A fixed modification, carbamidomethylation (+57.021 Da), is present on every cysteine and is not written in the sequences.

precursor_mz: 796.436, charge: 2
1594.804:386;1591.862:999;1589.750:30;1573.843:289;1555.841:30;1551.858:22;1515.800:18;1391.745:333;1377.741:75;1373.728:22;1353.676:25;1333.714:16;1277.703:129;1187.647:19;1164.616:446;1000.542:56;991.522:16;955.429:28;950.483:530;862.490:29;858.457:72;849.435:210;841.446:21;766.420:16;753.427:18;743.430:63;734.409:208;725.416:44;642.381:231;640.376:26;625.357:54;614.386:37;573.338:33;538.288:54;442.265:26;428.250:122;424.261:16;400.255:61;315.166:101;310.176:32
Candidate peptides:
1) SLNIK[hydroxyisobutyryl]TDPVDIYK | fairly high
Elemental formula: C72H118N16O24; Monoisotopic mass: 1590.8505 Da; Matched intensity: 76%; Bond coverage: 8 of 12; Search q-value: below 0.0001; Source protein: Ras GTPase-activating-like protein IQGAP1 (Iqgap1, Q9JKF1); Protein's organism: Mus musculus; Precursor neutral mass: 1590.857 Da; Order taken from the database: S1-L2, P8-V9, D10-I11, Y12-K13
Fragment ions: 1591.862 [precursor] | 950.483 [y8] | 1164.616 [y9] | 1391.745 [y11] | 642.381 [b5] | 849.435 [y7] | 734.409 [y6] | 1277.703 [y10] | 428.250 [b4] | 315.166 [b3] | 858.457 [b7] | 743.430 [b6] | 400.255 [a4] | 538.288 [y4] | 625.357 [b5-17] | 725.416 [b6-18] | 614.386 [a5] | 310.176 [y2] | 442.265 [NIK[hydroxyisobutyryl] internal] | 1373.728 [y11-18]

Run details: The biological material was derived from Mus musculus. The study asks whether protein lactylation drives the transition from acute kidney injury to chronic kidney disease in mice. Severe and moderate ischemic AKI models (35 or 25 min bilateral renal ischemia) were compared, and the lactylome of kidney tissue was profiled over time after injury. Experimental condition: material: kidney. For digestion, trypsin was used. Instrument of acquisition: timsTOF Pro. The software merged each recognised isotope cluster into one peak at charge 1.